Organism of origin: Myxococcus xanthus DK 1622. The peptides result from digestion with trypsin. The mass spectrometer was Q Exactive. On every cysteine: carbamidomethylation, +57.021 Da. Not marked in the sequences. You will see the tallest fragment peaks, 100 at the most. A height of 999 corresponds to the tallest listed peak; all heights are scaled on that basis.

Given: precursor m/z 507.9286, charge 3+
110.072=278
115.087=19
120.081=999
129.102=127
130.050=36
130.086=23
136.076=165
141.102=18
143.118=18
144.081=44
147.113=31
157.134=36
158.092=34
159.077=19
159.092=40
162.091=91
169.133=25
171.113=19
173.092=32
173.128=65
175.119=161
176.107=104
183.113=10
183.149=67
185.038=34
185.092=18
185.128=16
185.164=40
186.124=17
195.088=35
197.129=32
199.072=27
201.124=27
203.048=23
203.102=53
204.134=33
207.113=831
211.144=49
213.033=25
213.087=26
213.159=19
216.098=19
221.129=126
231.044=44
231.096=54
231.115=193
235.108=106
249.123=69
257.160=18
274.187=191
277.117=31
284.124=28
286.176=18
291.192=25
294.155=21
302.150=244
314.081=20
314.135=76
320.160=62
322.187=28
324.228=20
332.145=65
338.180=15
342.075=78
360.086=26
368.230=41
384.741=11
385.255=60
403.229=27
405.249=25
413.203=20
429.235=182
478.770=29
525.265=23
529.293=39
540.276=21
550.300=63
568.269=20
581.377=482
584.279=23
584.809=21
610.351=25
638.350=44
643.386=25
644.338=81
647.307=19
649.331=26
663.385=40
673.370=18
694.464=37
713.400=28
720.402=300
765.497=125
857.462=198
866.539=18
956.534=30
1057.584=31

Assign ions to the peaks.
175.12: y1
274.19: y2
403.23: y3
550.30: y4
663.39: y5
720.40: y6
857.46: y7
429.24: y7^2
956.53: y8
478.77: y8^2
1057.58: y9
529.29: y9^2
644.34: y11^2
235.11: b2
158.09: y1-NH3
257.16: y2-NH3
584.81: y10-H2O^2
647.31: b6-H2O
207.11: a2
143.12: internal GL-CO
171.11: internal GL
173.13: internal TV-CO
183.11: internal TV-H2O
195.09: internal HG
201.12: internal TV
203.10: internal TE-CO
213.09: internal TE-H2O
231.10: internal TE
277.12: internal FE
294.16: internal VHG
314.14: internal TET-H2O
332.15: internal TET
338.18: internal TVH
110.07: imm. H
120.08: imm. F

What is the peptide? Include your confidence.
{"SFTETVHGLFEVR": "99%"}
Likely interfering peptide: FTALPVPIR (2+), giving b2 249.12, b3 320.16, y3 385.26, y5 581.38, y6 694.46, y7 765.50